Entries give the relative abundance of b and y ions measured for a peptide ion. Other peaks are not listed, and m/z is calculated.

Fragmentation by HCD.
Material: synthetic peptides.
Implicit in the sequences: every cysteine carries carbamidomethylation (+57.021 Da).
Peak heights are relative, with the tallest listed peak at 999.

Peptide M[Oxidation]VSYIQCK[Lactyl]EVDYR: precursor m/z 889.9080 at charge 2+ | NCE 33
175.119 347 y1
247.111 587 b2
334.143 314 b3
338.182 999 y2
453.209 82 y3
497.206 63 b4
552.278 65 y4
681.320 153 y5
881.436 163 y6
1098.496 389 b8
1227.538 349 b9

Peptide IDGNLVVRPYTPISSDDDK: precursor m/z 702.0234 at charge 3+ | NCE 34
147.113 400 y1
229.118 594 b2
262.140 721 y2
286.140 270 b3
377.167 336 y3
400.183 284 b4
438.701 83 y8 2+
489.225 108 y9 2+
492.194 155 y4
513.267 94 b5
579.226 219 y5
666.258 781 y6
697.333 132 y12 2+
746.868 393 y13 2+
779.342 158 y7
796.402 668 y14 2+
852.944 388 y15 2+
867.505 57 b8
876.395 765 y8
909.965 103 y16 2+
938.476 782 y17 2+
977.442 109 y9
995.989 999 y18 2+
1228.668 80 b11
1237.558 234 y11
1325.721 100 b12
1393.659 67 y12
1492.728 99 y13

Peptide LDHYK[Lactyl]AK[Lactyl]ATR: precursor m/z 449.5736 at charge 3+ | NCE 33
175.119 334 y1
229.118 27 b2
274.164 66 y4 2+
276.167 250 y2
309.682 16 y5 2+
347.204 999 y3
365.182 25 b5 2+
366.177 432 b3
409.740 17 y6 2+
529.241 228 b4
547.320 569 y4
559.801 65 y8 2+
617.315 91 y9 2+
618.357 523 y5
729.357 249 b5
800.394 163 b6
818.473 157 y6
981.536 254 y7

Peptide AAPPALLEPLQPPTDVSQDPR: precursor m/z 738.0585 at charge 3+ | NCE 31
143.081 44 b2
175.119 148 y1
240.134 81 b3
272.172 999 y2
301.648 6 y5 2+
337.187 35 b4
387.199 68 y3
408.224 15 b5
408.696 9 y7 2+
459.220 26 y8 2+
507.746 18 y9 2+
515.257 20 y4
521.308 25 b6
556.273 255 y10 2+
602.289 45 y5
620.302 13 y11 2+
634.392 45 b7
701.358 49 y6
725.370 7 y13 2+
763.435 138 b8
789.892 2 y14 2+
816.385 52 y7
917.432 21 y8
1014.485 83 y9
1035.547 7 y19 2+
1101.630 61 b11
1111.538 320 y10
1239.596 6 y11
1295.736 6 b13
1352.680 7 y12

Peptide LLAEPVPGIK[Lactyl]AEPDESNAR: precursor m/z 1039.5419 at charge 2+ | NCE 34
175.119 157 y1
227.175 285 b2
246.156 108 y2
298.213 182 b3
427.255 68 b4
447.231 69 y4
524.308 44 b5
576.274 198 y5
623.376 47 b6
728.357 432 y13 2+
788.353 331 y7
917.396 108 y8
988.433 281 y9
1188.549 182 y10
1301.633 61 y11
1358.655 99 y12
1455.707 999 y13
1554.776 49 y14
1651.829 253 y15

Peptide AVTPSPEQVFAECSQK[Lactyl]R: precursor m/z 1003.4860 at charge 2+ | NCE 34
171.113 999 b2
175.119 723 y1
272.160 533 b3
375.235 183 y2
590.326 301 y4

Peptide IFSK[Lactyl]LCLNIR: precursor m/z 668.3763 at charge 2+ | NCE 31
175.119 999 y1
261.160 910 b2
288.203 184 y2
515.330 599 y4
548.308 295 b4
661.392 6 b5
988.561 26 y7
1161.634 65 b9